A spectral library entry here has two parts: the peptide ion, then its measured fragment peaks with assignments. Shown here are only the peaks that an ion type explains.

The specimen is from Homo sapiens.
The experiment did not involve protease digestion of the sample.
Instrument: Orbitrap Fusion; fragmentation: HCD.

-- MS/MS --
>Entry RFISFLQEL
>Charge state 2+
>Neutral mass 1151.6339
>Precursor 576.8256
1021.545/28 [b8]
1004.521/6 [b8-NH3]
993.555/6 [a8]
892.504/100 [b7]
864.509/15 [a7]
764.445/68 [b6]
736.451/30 [a6]
651.362/73 [b5]
634.341/4 [b5-NH3]
623.366/36 [a5]
567.819/9 [precursor-H2O^2]
511.277/55 [b8^2]
504.294/16 [b4]
502.289/4 [y4]
486.281/6 [b4-H2O]
476.299/4 [a4]
446.757/10 [b7^2]
417.261/12 [b3]
389.267/4 [a3]
389.203/11 [y3]
382.727/7 [b6^2]
371.193/12 [y3-H2O]
287.151/5 [b2-NH3]
261.160/4 [internal FI]
261.145/20 [y2]
258.109/9 [internal QE]
243.134/47 [y2-H2O]
242.150/9 [internal LQ]
240.098/4 [internal QE-H2O]
233.165/5 [internal FI-CO]
132.102/31 [y1]
120.081/28 [imm. F]
102.055/8 [imm. E]
101.071/9 [imm. Q]
86.096/49 [imm. L/I]
84.044/16 [imm. E-H2O]
ID confidence: almost certain, 99%

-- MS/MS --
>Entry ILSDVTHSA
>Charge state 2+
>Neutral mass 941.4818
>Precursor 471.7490
829.404/1 [y8]
716.320/21 [y7]
698.310/2 [y7-H2O]
514.260/2 [y5]
462.740/7 [precursor-H2O^2]
415.194/4 [y4]
397.184/1 [y4-H2O]
314.208/1 [b3]
314.146/8 [y3]
302.135/1 [internal SDV]
296.136/4 [y3-H2O]
239.114/5 [internal TH]
227.176/20 [b2]
225.098/4 [internal HS]
211.119/2 [internal TH-CO]
203.066/2 [internal SD]
201.123/3 [internal LS]
199.181/33 [a2]
177.087/1 [y2]
173.129/1 [internal LS-CO]
110.071/25 [imm. H]
86.096/100 [imm. L/I]
ID confidence: almost certain, 99%

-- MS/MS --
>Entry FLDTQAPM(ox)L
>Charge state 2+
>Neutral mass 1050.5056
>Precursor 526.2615
920.421/15 [b8]
791.361/4 [y7]
773.383/6 [b7]
727.364/5 [y7-CH4SO]
676.331/51 [b6]
659.307/8 [b6-NH3]
658.321/10 [b6-H2O]
605.295/19 [b5]
587.284/4 [b5-H2O]
575.286/3 [y5]
517.751/6 [precursor-NH3^2]
517.257/6 [precursor-H2O^2]
494.262/9 [precursor-CH4SO^2]
477.236/6 [b4]
447.228/29 [y4]
416.179/6 [internal DTQA]
376.190/100 [b3]
358.180/3 [b3-H2O]
345.141/5 [internal DTQ]
327.130/6 [internal DTQ-H2O]
312.192/12 [y3-CH4SO]
301.151/4 [internal TQA]
279.138/15 [y2]
261.160/17 [b2]
245.096/26 [internal PM(ox)]
233.165/33 [a2]
230.114/5 [internal TQ]
217.082/5 [internal DT]
215.139/8 [y2-CH4SO]
199.072/4 [internal DT-H2O]
169.097/3 [internal AP]
141.102/3 [internal AP-CO]
132.102/20 [y1]
120.081/72 [imm. F]
101.071/6 [imm. Q]
86.096/67 [imm. L/I]
84.044/6 [imm. Q-NH3]
ID confidence: almost certain, 99%